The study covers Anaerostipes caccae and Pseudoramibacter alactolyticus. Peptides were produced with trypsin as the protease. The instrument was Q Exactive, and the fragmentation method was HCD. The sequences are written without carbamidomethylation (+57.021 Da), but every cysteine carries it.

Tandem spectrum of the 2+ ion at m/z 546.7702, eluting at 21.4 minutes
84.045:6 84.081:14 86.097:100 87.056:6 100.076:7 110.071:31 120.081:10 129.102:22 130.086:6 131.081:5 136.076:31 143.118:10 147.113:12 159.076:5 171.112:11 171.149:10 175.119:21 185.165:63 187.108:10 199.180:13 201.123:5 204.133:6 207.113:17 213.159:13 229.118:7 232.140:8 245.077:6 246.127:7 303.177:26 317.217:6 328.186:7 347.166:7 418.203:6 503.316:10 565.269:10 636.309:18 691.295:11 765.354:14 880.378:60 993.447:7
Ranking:
1) VIDEAFDGAR: 99%
Formula: C47H73N13O17 | Calculated monoisotopic mass: 1091.5247 Da | Matched intensity: 59% | Backbone bonds with an ion: 8 of 9 | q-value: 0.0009 | Protein: ATP synthase, subunit E (HMP0721_0816, E6MFQ5) | Protein positions: 81-90 | Taxon: Pseudoramibacter alactolyticus | Precursor neutral mass: 1091.526 Da
Explained peaks: 86.097 immonium L/I, 185.165 a2, 880.378 y8, 303.177 y3, 175.119 y1, 636.309 y6, 765.354 y7, 213.159 b2, 120.081 immonium F, 565.269 y5, 229.118 internal ID, 328.186 b3, 993.447 y9, 84.045 immonium E-H2O, 245.077 internal DE, 418.203 y4, 201.123 internal ID-CO